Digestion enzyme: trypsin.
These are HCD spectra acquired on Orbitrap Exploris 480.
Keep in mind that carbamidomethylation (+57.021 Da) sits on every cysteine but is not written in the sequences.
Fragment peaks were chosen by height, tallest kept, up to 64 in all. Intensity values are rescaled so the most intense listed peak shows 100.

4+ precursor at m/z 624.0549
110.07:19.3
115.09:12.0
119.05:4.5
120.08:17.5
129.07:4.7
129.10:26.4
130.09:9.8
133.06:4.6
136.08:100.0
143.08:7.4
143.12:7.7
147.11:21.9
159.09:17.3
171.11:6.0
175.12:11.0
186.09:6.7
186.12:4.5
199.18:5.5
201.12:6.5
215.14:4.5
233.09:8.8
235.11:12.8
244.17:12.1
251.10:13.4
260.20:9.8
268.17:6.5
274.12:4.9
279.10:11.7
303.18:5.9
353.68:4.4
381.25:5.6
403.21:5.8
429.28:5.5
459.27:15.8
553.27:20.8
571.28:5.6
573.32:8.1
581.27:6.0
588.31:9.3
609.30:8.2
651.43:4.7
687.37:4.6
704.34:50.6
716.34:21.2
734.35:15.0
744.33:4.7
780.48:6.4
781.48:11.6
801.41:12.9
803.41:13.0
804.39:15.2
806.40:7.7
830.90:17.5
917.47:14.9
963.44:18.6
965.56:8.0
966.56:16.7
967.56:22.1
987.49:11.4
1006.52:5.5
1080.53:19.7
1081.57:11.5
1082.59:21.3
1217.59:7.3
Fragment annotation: 175.12 [y1 +R] | 303.18 [y2 +Q] | 459.27 [y4 +GV] | 588.31 [y5 +E] | 804.39 [y7 +SE] | 917.47 [y8 +L] | 1080.53 [y9 +Y] | 1217.59 [y10 +H] | 609.30 [y10²⁺] | 830.90 [y15²⁺] | 571.28 [b5] | 734.35 [b6 +Y] | 553.27 [b5-H2O] | 716.34 [b6-H2O] | 110.07 [imm H] | 136.08 [imm Y]
Leading candidate: EGIRDYVGADSLHYLSEEGVQR
How sure: 0.99
PTMs: none | Chemical formula: C107H165N31O38 | Share of listed intensity explained: 37% | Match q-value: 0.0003 | Observed mass: 2492.190 Da | Residues the ladder does not order: E1-D5, G8-L12, S16-E17, G19-V20